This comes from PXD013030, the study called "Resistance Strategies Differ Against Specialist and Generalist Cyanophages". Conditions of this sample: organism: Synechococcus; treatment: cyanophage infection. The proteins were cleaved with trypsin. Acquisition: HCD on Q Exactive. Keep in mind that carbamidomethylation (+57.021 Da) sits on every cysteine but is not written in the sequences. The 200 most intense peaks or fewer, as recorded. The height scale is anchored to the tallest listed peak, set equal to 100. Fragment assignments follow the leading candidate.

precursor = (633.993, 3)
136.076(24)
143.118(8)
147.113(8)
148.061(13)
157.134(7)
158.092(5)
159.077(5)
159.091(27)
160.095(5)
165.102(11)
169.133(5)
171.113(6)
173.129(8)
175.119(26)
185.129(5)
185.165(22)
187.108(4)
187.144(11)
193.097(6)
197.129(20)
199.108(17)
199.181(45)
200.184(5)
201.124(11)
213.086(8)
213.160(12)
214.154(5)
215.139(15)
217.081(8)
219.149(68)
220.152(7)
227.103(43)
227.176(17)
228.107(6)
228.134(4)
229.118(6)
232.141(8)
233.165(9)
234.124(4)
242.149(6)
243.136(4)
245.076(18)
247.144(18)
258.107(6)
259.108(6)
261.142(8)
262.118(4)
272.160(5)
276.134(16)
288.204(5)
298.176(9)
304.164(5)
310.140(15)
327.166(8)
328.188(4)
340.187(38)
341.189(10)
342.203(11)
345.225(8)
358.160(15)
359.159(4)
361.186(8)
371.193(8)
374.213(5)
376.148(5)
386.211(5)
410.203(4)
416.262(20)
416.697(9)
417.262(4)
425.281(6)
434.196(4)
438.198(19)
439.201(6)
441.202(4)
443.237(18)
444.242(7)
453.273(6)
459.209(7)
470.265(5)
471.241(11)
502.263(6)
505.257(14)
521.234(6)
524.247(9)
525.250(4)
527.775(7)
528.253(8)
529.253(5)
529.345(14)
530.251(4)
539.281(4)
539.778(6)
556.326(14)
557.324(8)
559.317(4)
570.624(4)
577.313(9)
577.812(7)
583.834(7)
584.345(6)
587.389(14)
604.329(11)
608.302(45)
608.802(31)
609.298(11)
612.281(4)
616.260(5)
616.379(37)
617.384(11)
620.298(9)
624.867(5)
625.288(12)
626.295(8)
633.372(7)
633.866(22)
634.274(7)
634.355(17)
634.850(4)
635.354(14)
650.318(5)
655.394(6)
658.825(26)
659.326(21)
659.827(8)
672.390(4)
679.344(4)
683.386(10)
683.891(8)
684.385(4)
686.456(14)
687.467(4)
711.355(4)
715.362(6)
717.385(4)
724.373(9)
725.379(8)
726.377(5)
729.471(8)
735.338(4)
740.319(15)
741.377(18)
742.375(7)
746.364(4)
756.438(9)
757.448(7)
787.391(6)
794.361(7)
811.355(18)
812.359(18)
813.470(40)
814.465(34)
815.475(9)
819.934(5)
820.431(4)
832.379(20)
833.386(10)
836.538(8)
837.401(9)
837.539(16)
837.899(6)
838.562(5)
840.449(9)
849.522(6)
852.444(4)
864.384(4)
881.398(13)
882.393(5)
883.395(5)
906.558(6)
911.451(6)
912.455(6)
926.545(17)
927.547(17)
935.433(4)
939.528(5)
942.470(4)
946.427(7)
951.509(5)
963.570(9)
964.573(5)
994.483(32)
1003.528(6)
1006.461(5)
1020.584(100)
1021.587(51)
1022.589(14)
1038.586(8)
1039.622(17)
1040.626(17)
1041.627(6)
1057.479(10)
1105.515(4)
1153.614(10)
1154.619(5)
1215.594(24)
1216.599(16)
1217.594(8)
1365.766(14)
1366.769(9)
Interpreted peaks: 175.12: y1+ +R, 232.14: y2+ +G, 374.21: y4+ +AA, 505.26: y5+ +M, 604.33: y6+ +V, 741.38: y7+ +H, 371.19: y7++, 840.45: y8+ +V, 502.26: y9++ +Y, 1215.59: y11+ +PD, 608.30: y11++, 658.83: y12++ +T, 715.36: y13++ +I, 837.40: y15++ +DE, 227.18: b2+ +LL, 342.20: b3+ +D, 471.24: b4+ +E, 158.09: y1-NH3+, 650.32: y12-NH3++, 199.18: a2+, 358.16: int(LDE), 376.15: int(PDY), 459.21: int(DEIT), 612.28: int(PDYVH), 136.08: Imm-Y, 200.18: a2+ isotope, 608.80: y11++ isotope, 659.33: y12++ isotope, 659.83: y12++ 2nd isotope, 742.38: y7+ isotope, 837.90: y15++ isotope, 1216.60: y11+ isotope, 1217.59: y11+ 2nd isotope
Proposed peptide: LLDEITPDYVHVMAAGR
Posterior probability: 99%
Mods: none
Formula: C84H134N22O26S
Monoisotopic mass: 1898.9560 Da
Explained intensity: 21%
Bond coverage: 13 of 16
Residues the ladder does not order: P7-D8